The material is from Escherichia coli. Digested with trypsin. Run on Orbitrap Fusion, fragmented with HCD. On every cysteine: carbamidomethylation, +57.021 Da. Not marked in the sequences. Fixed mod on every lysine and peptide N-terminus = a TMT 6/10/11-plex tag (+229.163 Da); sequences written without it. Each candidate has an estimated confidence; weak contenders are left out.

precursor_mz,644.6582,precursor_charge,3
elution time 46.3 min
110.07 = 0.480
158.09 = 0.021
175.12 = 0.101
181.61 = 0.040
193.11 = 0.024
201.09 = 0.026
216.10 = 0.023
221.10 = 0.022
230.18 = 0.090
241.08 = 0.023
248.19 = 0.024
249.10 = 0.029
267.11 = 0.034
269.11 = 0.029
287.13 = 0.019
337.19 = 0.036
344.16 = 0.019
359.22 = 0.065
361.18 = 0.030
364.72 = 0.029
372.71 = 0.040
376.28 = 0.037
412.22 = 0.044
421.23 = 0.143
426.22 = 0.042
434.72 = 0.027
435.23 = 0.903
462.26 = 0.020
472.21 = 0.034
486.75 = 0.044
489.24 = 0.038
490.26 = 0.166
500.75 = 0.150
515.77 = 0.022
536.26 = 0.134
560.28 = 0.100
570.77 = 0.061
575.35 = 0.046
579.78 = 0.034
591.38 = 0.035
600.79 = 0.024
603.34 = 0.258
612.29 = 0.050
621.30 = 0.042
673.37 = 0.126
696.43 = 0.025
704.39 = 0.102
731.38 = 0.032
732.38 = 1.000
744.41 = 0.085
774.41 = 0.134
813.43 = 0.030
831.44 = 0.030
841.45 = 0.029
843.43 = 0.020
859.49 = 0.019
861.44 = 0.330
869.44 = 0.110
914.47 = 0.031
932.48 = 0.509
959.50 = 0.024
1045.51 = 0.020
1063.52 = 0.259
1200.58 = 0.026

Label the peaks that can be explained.
y1 +R 175.12
y3 +GE 361.18
y4 +Q 489.24
y5 +A 560.28
y6 +L 673.37
y7 +T 774.41
y8 +S 861.44
y9 +A 932.48
y10 +M 1063.52
y11 +H 1200.58
y11^2 600.79
b1 +E 359.22
b2 +M 490.26
b3 +L 603.34
b4 +E 732.38
b5 +H 869.44
b5^2 435.23
b6^2 +M 500.75
b7^2 +A 536.26
b8^2 +S 579.78
y1-NH3 158.09
y2-NH3 287.13
y3-NH3 344.16
y4-NH3 472.21
y8-H2O 843.43
y9-H2O 914.47
y10-H2O 1045.51
b5-H2O^2 426.22
b8-H2O^2 570.77
b9-H2O^2 621.30
a2 462.26
a3 575.35
a4 704.39
a5 841.45
int(EH-H2O) 249.10
int(EH) 267.11
int(HM) 269.11
H immonium 110.07

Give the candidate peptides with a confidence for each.
1) EMLEHMASTLAQGER (0.99)

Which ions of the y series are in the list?
y1, y3, y4, y5, y6, y7, y8, y9, y10 and y11.

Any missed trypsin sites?
Zero missed sites.

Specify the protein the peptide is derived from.
Integration host factor subunit beta (ihfB, P0A6Y3), residues 28 to 42.